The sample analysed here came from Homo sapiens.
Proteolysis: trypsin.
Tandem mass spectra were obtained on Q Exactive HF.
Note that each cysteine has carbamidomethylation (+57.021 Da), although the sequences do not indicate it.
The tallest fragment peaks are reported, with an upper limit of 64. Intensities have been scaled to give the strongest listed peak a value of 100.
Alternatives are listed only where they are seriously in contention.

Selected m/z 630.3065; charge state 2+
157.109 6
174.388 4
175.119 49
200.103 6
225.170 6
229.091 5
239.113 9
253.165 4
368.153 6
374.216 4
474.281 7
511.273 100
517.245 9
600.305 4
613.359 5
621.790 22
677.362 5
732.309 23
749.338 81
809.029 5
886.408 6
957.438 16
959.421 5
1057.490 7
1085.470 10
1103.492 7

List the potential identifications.
RLGCFDHAQR
Confidence: near certain, 99%
Next best: n/a

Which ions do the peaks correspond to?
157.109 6 y1-H2O
174.388 4 ?
175.119 49 y1
200.103 6 internal AQ
225.170 6 ?
229.091 5 ?
239.113 9 ?
253.165 4 b2-NH3
368.153 6 ?
374.216 4 y3
474.281 7 ?
511.273 100 y4
517.245 9 ?
600.305 4 ?
613.359 5 ?
621.790 22 precursor-NH3++
677.362 5 ?
732.309 23 b6-NH3
749.338 81 b6
809.029 5 ?
886.408 6 b7
957.438 16 b8
959.421 5 ?
1057.490 7 ?
1085.470 10 ?
1103.492 7 y9

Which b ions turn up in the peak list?
b6, b7 and b8.

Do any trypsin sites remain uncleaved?
Total missed: 1 (after R1).

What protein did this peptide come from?
(E3-independent) E2 ubiquitin-conjugating enzyme (UBE2O, Q9C0C9), residues 338 to 347.

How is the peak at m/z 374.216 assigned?
The m/z 374.216 peak is y3, meaning the last 3 residues (AQR), charge 1+.